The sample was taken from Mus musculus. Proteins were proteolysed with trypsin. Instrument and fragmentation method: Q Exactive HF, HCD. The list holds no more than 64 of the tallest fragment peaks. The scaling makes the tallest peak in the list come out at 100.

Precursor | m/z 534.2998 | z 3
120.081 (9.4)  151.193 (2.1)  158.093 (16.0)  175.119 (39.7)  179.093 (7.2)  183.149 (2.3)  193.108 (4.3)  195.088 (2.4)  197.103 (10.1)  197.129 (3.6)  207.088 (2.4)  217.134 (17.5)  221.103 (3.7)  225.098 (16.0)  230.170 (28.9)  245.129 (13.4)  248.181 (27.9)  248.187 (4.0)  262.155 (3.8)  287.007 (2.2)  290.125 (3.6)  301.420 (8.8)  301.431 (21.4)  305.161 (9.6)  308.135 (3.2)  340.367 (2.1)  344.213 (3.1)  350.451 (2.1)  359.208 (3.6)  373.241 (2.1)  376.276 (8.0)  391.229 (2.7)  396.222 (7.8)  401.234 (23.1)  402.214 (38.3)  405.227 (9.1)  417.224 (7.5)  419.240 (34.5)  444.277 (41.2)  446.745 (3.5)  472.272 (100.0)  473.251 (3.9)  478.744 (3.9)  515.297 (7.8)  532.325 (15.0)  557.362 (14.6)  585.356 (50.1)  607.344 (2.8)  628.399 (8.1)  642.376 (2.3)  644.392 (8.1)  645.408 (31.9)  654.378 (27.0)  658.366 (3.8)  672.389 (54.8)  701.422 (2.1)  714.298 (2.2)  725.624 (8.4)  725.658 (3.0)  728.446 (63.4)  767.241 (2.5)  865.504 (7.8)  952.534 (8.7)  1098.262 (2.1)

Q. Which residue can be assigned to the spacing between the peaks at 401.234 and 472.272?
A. The peaks are 71.038 apart, matching alanine (A) with residue mass 71.037.

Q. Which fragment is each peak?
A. 175.119: y1 +R | 419.240: y3 +PF | 532.325: y4 +L | 645.408: y5 +L | 344.213: b2 +(tmt)-GG | 401.234: b3 +G | 472.272: b4 +A | 585.356: b5 +I | 672.389: b6 +S | 405.227: b7^2 +H | 478.744: b8^2 +M(ox) | 158.093: y1-NH3 | 305.161: y2-NH3 | 402.214: y3-NH3 | 515.297: y4-NH3 | 728.446: y6-CH4SO | 865.504: y7-CH4SO | 952.534: y8-CH4SO | 654.378: b6-H2O | 396.222: b7-H2O^2 | 373.241: a3 | 444.277: a4 | 557.362: a5 | 644.392: a6 | 197.103: int(SH-CO) | 207.088: int(SH-H2O) | 217.134: int(PF-CO) | 225.098: int(SH) | 245.129: int(PF) | 120.081: F immonium | 230.170: tag ion

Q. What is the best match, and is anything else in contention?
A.
1) (tmt)-GGGAISHM(ox)LLPFR - high, 99%